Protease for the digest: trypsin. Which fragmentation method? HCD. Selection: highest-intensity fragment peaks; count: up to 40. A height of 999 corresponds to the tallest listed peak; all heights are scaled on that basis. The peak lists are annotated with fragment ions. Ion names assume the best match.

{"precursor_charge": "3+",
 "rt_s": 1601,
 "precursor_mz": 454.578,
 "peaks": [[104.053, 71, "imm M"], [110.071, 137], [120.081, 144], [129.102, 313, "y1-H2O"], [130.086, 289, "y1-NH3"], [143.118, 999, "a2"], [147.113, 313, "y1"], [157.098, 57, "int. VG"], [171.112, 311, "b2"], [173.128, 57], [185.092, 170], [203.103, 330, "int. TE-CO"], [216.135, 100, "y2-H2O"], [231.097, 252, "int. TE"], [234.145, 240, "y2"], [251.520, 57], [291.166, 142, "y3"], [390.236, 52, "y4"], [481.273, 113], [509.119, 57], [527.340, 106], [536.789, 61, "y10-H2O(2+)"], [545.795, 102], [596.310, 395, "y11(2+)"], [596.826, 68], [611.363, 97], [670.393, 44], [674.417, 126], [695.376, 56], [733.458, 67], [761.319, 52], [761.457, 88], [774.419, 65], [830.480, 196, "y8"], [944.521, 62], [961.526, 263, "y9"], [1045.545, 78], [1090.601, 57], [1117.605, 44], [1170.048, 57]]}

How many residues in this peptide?
The peptide is 13 residues long.

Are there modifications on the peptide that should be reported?
No, nothing to report.

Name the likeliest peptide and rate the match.
AVTEMNGRIVGSK
Match confidence: near certain, 99%
Lower-ranked matches: nothing close

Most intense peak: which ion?
The peak at m/z 143.118 belongs to a2, i.e. the first 2 residues (AV), charge 1+, minus CO.

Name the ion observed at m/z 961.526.
The signal at m/z 961.526 corresponds to y9, namely the last 9 residues (MNGRIVGSK), charge 1+.

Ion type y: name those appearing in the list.
y1, y2, y3, y4, y8, y9 and y11.